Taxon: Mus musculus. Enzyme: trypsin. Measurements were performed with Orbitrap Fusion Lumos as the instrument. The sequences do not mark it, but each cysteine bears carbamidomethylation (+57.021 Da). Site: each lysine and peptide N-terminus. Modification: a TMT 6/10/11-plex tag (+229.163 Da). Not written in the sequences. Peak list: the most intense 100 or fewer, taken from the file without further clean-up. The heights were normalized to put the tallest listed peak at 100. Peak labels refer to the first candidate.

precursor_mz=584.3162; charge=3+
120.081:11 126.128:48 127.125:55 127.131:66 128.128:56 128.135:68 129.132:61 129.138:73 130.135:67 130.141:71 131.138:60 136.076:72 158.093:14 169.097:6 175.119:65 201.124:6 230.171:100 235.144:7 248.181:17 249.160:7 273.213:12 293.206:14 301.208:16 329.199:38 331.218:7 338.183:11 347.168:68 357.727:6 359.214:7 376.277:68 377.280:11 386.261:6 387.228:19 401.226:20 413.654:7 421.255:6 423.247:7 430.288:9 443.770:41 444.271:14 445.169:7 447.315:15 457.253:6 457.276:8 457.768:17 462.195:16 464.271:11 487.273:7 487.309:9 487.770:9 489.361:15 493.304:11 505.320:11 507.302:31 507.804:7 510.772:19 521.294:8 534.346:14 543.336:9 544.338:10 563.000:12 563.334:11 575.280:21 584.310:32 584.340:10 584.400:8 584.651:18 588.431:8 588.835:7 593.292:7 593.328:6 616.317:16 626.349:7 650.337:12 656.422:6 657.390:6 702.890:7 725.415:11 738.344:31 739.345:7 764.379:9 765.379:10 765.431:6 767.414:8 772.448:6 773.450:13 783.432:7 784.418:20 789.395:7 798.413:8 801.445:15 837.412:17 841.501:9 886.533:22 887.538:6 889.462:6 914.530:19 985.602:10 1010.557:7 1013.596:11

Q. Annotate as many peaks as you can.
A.
ion	m/z
y1	175.119
y3	347.168
y4	462.195
y5	575.280
y6	738.344
y7	837.412
b4	657.390
b4^2	329.199
b6	801.445
b6^2	401.226
b7	914.530
b7^2	457.768
b8	1013.596
b8^2	507.302
b9^2	588.835
b11^2	702.890
y1-NH3	158.093
y4-NH3	445.169
b6-H2O	783.432
b6-NH3	784.418
a6	773.450
a7	886.533
a8	985.602
immonium Y	136.076
tag ion	230.171
reporter ion	126.128
reporter ion	127.125
reporter ion	127.131
reporter ion	128.128
reporter ion	128.135
reporter ion	129.132
reporter ion	129.138
reporter ion	130.135
reporter ion	130.141
reporter ion	131.138
b8^2 M+1	507.804
y6 M+1	739.345
a7 M+1	887.538

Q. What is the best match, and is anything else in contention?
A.
* VRGDGSIVYLDGDR, 0.99

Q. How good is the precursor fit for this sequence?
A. Calculation gives m/z 584.3144, hence an error of +3.1 ppm.

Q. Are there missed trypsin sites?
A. 1, namely after R2.